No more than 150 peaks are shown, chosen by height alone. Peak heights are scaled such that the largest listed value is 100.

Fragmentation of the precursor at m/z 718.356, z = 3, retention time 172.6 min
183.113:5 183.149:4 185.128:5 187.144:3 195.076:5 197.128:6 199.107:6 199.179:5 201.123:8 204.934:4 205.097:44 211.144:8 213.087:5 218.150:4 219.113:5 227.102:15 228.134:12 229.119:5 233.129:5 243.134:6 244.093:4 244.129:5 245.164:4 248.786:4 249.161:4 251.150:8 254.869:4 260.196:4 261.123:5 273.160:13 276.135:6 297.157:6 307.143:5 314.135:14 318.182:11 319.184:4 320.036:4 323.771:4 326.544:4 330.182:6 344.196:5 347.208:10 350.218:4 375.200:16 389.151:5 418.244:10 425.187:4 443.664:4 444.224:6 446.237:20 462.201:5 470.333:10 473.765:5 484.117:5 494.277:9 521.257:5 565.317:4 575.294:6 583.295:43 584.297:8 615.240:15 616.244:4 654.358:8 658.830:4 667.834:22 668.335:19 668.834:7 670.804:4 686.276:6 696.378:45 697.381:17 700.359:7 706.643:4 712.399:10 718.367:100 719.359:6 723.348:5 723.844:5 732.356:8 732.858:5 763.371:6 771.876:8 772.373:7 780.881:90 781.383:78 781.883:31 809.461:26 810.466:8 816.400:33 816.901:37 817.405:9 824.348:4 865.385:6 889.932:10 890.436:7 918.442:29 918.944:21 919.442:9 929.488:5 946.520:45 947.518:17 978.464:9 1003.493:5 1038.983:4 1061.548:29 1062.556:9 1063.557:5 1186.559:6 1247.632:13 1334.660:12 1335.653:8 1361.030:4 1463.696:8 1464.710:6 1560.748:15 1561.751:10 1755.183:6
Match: FGLGFAPESWDHLLHAAER (0.99)
Modified residues: none | Calculated mass: 2152.0490 Da | Explained intensity: 70% | Bonds covered: 16 of 18 | Source protein: DNA primase (dnaG, Q8KC38) | Residues: 148-166 | Order not shown by the fragments: A17-R19
Identified fragments:
int PE-CO 199.11
b_2 205.10
int FA 219.11
int PE 227.10
int GLG 228.13
int HL 251.15
int GFA 276.14
int PES 314.14
b_3 318.18
b_3 iso1 319.18
a_4 347.21
b_4 375.20
y_4 446.24
y_8(2+) 473.77
b_6-H2O 575.29
y_5 583.30
y_5 iso1 584.30
int PESWD 615.24
int PESWD iso1 616.24
y_11-H2O(2+) 658.83
y_11(2+) 667.83
y_11(2+) iso1 668.34
y_11(2+) iso2 668.83
y_6 696.38
y_6 iso1 697.38
y_12-H2O(2+) 723.35
y_12-NH3(2+) 723.84
y_12(2+) 732.36
y_12(2+) iso1 732.86
y_13-H2O(2+) 771.88
y_13-H2O(2+) iso1 772.37
y_13(2+) 780.88
y_13(2+) iso1 781.38
y_13(2+) iso2 781.88
y_7 809.46
y_7 iso1 810.47
y_14(2+) 816.40
y_14(2+) iso1 816.90
y_14(2+) iso2 817.41
b_16(2+) 889.93
b_16(2+) iso1 890.44
y_16(2+) 918.44
y_16(2+) iso1 918.94
y_16(2+) iso2 919.44
y_8-NH3 929.49
y_8 946.52
y_8 iso1 947.52
y_18(2+) 1003.49
y_9 1061.55
y_9 iso1 1062.56
y_9 iso2 1063.56
y_10 1247.63
y_11 1334.66
y_11 iso1 1335.65
y_12 1463.70
y_12 iso1 1464.71
y_13 1560.75
y_13 iso1 1561.75

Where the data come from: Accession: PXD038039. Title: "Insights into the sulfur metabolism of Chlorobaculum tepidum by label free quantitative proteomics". Sample: Chlorobaculum tepidum TLS. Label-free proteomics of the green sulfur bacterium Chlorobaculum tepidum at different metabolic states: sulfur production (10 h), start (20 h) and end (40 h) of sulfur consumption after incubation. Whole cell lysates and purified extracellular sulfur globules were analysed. Lysis in S-TRAP buffer, TCEP/IAA, S-TRAP digestion, C18 desalting; nanoLC (C18, 45 min gradient for globules, 180 min for cells) on Orbitrap Fusion Lumos, DDA, HCD. Recorded for this sample: material: whole cell lysate; time: 40 hours post incubation. The digestion used trypsin. Fragmentation by HCD.